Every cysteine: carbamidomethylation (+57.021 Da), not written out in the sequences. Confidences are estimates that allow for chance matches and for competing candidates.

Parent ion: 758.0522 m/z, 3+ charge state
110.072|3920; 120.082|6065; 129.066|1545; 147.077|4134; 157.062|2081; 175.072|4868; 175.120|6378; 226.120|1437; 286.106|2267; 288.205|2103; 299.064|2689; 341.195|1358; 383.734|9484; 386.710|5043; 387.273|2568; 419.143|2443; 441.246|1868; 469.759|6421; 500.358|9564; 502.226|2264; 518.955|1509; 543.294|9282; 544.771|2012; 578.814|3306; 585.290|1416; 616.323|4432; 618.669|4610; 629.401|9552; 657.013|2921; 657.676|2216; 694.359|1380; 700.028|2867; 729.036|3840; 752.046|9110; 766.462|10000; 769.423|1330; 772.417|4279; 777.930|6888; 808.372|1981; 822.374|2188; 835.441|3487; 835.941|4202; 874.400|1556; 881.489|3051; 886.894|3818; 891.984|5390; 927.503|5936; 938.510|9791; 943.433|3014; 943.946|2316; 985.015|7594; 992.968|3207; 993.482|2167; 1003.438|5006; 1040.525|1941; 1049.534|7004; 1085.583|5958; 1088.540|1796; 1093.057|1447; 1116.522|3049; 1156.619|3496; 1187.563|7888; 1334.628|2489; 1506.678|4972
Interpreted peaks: 175.12 y1; 288.21 y2; 387.27 y3; 500.36 y4; 629.40 y5; 766.46 y6; 383.73 y6 2+; 881.49 y7; 441.25 y7 2+; 938.51 y8; 469.76 y8 2+; 1085.58 y9; 543.29 y9 2+; 1156.62 y10; 578.81 y10 2+; 777.93 y13 2+; 835.44 y14 2+; 891.98 y15 2+; 927.50 y16 2+; 985.02 y17 2+; 657.01 y17 3+; 1049.53 y18 2+; 700.03 y18 3+; 1093.06 y19 2+; 729.04 y19 3+; 175.07 b2; 419.14 b4; 874.40 b8; 1003.44 b9; 502.23 b9 2+; 1116.52 b10; 1187.56 b11; 1334.63 b12; 1506.68 b14; 822.37 b15 2+; 886.89 b16 2+; 943.43 b17 2+; 992.97 b18 2+; 1040.53 y18-H2O 2+; 157.06 b2-H2O; 286.11 b3-H2O; 147.08 a2; 752.05 prec-H2O 3+; 110.07 immonium H; 120.08 immonium F; 835.94 y14 2+ iso1
Best hit: SSEDALDRELAFGDHELVIR (99%)
Mods: none
Elemental formula: C97H154N28O35
Precursor error: +9.5 ppm
Matched intensity: 84%
From protein: Sodium/hydrogen exchanger 6 (SLC9A6, Q92581)
Position in protein: 656-675
Measured neutral mass: 2271.135 Da
Residues the ladder does not order: none

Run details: Sample from Homo sapiens. Fragmentation type: HCD.